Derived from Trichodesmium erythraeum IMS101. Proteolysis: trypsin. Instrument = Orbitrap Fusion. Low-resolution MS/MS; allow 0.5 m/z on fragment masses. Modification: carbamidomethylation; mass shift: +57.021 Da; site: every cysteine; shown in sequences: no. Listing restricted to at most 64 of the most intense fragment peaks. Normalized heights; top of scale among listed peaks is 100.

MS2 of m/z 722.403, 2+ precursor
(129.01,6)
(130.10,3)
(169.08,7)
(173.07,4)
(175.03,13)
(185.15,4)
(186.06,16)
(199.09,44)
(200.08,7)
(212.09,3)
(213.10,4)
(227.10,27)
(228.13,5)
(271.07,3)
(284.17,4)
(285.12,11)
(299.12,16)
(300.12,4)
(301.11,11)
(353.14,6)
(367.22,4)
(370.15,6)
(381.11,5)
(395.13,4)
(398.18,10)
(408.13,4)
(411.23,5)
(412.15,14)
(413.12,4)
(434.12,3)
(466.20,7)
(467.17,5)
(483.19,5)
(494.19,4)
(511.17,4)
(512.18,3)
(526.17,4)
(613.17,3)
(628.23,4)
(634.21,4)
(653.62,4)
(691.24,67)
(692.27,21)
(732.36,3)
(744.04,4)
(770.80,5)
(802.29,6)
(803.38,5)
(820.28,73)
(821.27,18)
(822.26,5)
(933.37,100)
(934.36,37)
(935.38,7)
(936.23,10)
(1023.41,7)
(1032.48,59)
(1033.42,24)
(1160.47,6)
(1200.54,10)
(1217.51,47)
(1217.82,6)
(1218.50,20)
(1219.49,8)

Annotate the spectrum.
  175.03 y1
  634.21 y5
  691.24 y6
  820.28 y7
  933.37 y8
  1032.48 y9
  1160.47 y10
  1217.51 y11
  227.10 b2
  284.17 b3
  412.15 b4
  511.17 b5
  370.15 y3-NH3
  802.29 y7-H2O
  1200.54 y11-NH3
  395.13 b4-NH3
  494.19 b5-NH3
  199.09 a2
  483.19 a5
  413.12 b4 isotope
  692.27 y6 isotope
  821.27 y7 isotope
  934.36 y8 isotope
  1033.42 y9 isotope

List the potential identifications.
LLGQVLEGCSIVR, probability 99%